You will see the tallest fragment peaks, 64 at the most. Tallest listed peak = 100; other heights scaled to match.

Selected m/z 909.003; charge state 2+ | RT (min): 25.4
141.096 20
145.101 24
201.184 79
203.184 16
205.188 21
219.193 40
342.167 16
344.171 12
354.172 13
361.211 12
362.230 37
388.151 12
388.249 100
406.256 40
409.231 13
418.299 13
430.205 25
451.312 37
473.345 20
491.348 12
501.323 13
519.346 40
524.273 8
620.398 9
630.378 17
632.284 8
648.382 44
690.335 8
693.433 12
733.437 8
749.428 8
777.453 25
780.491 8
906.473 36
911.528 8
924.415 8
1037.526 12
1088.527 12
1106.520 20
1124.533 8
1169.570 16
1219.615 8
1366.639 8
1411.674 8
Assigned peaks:
m/z 406.256: b1
m/z 451.312: y1
m/z 491.348: a2
m/z 519.346: b2
m/z 620.398: a3
m/z 630.378: b3-H2O
m/z 648.382: b3
m/z 693.433: y3
m/z 780.491: y4
m/z 906.473: b5
m/z 911.528: y5
m/z 1037.526: b6
m/z 1106.520: b7-H2O
m/z 1124.533: b7
m/z 1219.615: b8-H2O
First choice: [iTRAQ8plex]-TLEEEMSLEK[iTRAQ8plex] (confidence 99%)
Molecular formula: C64[13C]14H133N17[15N]2O27S | Intensity explained: 34% | Backbone bonds with an ion: 7 of 9 | Source protein: Synaptojanin-1 (Synj1, Q62910) | Location: 976-985 | Organism: Rattus norvegicus

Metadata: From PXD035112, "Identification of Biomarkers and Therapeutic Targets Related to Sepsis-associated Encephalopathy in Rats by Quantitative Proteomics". The sample was sourced from Rattus norvegicus. The sample was digested using trypsin. The data come from TripleTOF 5600.